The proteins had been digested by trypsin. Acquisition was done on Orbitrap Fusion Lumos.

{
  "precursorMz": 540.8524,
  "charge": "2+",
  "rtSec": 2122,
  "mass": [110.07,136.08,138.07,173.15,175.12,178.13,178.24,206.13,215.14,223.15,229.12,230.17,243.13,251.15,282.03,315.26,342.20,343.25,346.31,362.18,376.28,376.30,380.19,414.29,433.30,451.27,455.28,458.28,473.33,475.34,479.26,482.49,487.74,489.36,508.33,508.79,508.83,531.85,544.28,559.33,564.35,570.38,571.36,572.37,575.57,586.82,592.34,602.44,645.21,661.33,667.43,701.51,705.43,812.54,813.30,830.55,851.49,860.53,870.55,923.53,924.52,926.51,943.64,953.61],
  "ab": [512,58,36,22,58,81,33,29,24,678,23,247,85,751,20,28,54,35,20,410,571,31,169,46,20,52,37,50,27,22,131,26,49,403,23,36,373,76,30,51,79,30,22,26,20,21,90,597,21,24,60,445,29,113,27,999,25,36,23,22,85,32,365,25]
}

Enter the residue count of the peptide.
It contains 7 residues.

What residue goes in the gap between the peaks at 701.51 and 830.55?
Peak-to-peak difference 129.04; matches glutamate (E), residue mass 129.04.

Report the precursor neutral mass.
Applying (m/z − 1.00728) × 2 yields 1079.690 Da.

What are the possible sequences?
{"HLEVLIK[+229.1629]": "near certain"}

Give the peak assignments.
110.07 = imm. H; 215.14 = int(LE-28); 223.15 = a2; 229.12 = int(EV); 230.17 = tag ion; 243.13 = int(LE); 251.15 = b2; 342.20 = int(LEV); 362.18 = b3-18; 376.28 = y1; 380.19 = b3; 451.27 = a4; 455.28 = int(LEVL); 479.26 = b4; 489.36 = y2; 531.85 = prec-18^2; 564.35 = a5; 592.34 = b5; 602.44 = y3; 701.51 = y4; 705.43 = b6; 812.54 = y5-18; 830.55 = y5; 943.64 = y6

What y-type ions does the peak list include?
y1, y2, y3, y4, y5 and y6.

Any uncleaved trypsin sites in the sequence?
No missed cleavages.

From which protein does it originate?
Sterol carrier protein 2 (SCP2, A0ABI7ZBT2), residues 161 to 167.